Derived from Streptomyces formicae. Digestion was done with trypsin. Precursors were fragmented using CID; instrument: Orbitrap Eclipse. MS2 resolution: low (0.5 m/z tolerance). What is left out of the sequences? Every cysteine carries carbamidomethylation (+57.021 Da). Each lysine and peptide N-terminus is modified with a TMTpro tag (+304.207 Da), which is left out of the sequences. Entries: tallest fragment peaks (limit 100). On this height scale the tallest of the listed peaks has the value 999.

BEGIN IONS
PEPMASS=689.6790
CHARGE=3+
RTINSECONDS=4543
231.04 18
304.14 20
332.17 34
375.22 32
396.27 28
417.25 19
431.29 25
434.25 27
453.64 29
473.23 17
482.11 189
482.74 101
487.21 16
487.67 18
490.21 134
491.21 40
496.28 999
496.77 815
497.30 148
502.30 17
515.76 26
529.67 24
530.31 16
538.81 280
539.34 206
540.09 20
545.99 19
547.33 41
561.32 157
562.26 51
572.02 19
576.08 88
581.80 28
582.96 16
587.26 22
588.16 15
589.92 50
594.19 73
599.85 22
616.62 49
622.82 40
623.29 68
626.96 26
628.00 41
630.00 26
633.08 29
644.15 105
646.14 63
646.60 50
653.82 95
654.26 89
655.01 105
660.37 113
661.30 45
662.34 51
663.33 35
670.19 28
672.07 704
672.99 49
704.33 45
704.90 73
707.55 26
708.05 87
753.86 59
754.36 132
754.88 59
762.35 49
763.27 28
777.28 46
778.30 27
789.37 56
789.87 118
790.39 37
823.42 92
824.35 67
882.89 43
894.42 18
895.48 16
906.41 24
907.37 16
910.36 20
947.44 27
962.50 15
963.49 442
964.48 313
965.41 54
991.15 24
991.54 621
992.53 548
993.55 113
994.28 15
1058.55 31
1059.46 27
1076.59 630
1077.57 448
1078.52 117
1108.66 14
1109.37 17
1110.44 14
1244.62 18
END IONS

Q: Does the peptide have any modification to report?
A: No reportable modification.

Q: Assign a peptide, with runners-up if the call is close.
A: {"EIDEDGLPAYVADAER": "confident"}

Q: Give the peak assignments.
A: 304.14 y2, 375.22 y3, 434.25 b1, 490.21 y4, 491.21 y4 isotope, 496.28 y9^2+, 538.81 b7^2+, 547.33 b2, 561.32 y5, 562.26 y5 isotope, 622.82 b9^2+, 660.37 y6, 661.30 y6 isotope, 662.34 b3, 704.33 b10^2+, 754.36 b11^2+, 789.87 b12^2+, 823.42 y7, 894.42 y8, 906.41 b5, 907.37 b5 isotope, 963.49 b6, 964.48 b6 isotope, 991.54 y9, 1058.55 b7-H2O, 1059.46 b7-H2O isotope, 1076.59 b7, 1077.57 b7 isotope, 1244.62 b9

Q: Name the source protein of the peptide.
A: CobN component of cobalt chelatase involved in B12 biosynthesis (KY5_6081c, A0A291QHA5), residues 357 to 372.

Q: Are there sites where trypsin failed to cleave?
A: None.

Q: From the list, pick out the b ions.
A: b1, b2, b3, b5, b6, b7, b9, b10, b11 and b12.